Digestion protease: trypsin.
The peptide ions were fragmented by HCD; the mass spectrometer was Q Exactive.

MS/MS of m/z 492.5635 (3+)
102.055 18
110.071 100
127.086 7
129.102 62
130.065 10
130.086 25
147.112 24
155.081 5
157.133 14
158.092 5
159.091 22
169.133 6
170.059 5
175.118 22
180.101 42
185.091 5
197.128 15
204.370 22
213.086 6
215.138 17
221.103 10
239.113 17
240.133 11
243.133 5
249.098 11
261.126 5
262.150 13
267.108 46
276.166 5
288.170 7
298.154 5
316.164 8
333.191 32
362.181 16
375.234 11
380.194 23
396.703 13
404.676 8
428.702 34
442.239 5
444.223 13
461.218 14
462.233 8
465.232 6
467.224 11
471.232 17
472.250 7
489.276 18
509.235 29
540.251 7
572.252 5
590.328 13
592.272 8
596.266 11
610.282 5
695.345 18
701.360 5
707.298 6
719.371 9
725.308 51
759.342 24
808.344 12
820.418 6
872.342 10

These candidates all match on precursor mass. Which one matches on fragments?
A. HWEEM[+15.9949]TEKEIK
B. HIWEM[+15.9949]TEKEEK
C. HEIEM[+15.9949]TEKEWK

C.

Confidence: 0.99
Labelled peaks:
y1: 147.11
y2: 333.19
y3: 462.23
y4: 590.33
y5: 719.37
y6: 820.42
b2: 267.11
b3: 380.19
b4: 509.24
b9(2+): 572.25
y1-H2O: 129.10
y1-NH3: 130.09
y2-NH3: 316.16
y3-H2O: 444.22
y5-H2O: 701.36
b2-H2O: 249.10
b3-H2O: 362.18
b5-CH4SO: 592.27
a2: 239.11
precursor-CH4SO(3+): 471.23
int EI-CO: 215.14
int EI: 243.13
immonium E: 102.06
immonium H: 110.07
immonium W: 159.09